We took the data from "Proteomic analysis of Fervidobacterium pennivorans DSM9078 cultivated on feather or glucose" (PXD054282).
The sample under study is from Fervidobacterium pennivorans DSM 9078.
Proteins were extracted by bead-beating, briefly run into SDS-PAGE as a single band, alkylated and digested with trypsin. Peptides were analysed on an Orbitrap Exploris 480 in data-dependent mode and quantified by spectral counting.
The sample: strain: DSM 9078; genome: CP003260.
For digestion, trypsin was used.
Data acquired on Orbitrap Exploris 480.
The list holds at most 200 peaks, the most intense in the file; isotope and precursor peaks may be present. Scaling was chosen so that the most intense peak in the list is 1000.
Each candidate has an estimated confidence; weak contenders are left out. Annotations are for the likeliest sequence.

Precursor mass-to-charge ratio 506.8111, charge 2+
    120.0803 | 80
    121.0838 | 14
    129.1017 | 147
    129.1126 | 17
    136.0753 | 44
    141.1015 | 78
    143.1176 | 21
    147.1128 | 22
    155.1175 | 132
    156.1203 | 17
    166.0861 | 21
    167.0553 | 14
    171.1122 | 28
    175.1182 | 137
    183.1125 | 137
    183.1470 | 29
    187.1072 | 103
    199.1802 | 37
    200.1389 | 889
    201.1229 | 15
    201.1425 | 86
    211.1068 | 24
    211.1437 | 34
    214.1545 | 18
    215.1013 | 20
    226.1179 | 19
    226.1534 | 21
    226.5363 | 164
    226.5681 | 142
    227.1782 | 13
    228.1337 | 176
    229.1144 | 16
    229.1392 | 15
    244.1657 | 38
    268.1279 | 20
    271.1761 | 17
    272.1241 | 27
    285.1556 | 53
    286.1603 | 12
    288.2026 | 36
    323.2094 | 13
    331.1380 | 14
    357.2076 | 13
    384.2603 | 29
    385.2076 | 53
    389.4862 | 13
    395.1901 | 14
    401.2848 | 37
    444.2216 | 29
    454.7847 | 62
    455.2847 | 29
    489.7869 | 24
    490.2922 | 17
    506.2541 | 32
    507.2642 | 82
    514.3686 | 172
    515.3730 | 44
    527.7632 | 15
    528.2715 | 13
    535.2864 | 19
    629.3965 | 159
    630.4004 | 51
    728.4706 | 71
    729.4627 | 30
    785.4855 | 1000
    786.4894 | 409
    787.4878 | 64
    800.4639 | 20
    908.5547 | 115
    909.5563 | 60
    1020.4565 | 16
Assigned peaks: y1 = 175.12 | y2 = 288.20 | y3 = 401.28 | y4 = 514.37 | y5 = 629.40 | y6 = 728.47 | y7 = 785.49 | b2 = 228.13 | b3 = 285.16 | y2-17 = 271.18 | y3-17 = 384.26 | b2-17 = 211.11 | b3-17 = 268.13 | a2 = 200.14 | internal IG-28 = 143.12 | internal IG = 171.11 | internal VD-28 = 187.11 | internal VD = 215.10 | internal GVD = 272.12 | internal IGVD = 385.21 | internal DILL = 455.28 | imm(R) = 129.11 | a2 iso1 = 201.14 | b2 iso1 = 229.14 | b3 iso1 = 286.16 | y4 iso1 = 515.37 | y5 iso1 = 630.40 | y7 iso1 = 786.49 | y7 iso2 = 787.49
Candidates:
- NIGVDILLR (very high, 99%)
Precursor error: -0.0 ppm; Explained intensity: 67%; Protein's organism: Fervidobacterium pennivorans; Measured neutral mass: 1011.608 Da; Order not shown by the fragments: N1-I2